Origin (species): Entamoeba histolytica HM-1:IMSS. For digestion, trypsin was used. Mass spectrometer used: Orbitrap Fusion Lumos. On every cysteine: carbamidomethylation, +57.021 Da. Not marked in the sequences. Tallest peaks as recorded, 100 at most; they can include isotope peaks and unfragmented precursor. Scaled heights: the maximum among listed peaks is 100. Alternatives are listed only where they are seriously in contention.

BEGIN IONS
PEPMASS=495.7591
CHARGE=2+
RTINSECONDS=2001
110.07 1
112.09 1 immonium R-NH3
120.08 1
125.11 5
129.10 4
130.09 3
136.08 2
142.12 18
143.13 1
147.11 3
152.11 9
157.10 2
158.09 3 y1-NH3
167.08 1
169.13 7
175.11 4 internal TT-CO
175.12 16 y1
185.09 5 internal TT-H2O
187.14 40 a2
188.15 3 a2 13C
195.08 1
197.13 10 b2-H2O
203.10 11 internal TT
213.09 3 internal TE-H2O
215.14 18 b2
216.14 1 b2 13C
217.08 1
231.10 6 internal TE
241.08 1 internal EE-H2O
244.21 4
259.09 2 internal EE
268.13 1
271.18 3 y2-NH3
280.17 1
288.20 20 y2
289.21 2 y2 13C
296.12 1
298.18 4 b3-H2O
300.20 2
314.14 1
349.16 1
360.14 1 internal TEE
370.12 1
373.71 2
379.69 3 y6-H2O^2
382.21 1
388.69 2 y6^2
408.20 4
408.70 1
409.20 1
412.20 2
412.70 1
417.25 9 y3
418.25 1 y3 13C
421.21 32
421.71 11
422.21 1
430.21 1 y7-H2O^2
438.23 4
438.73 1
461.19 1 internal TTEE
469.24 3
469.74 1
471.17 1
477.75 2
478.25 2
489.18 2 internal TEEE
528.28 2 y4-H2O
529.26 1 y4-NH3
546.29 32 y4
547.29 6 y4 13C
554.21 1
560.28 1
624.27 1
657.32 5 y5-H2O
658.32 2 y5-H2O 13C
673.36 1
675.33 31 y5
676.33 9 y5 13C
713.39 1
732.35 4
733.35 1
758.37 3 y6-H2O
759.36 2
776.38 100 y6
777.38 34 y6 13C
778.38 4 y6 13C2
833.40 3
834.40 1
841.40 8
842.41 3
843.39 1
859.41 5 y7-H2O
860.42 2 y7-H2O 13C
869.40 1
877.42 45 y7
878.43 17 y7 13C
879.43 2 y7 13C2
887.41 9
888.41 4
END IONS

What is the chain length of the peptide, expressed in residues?
The peptide has 8 residues.

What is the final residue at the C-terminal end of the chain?
The residue is arginine (R).

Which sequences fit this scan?
LTTEEEIR
Posterior probability: 99%
Next best: none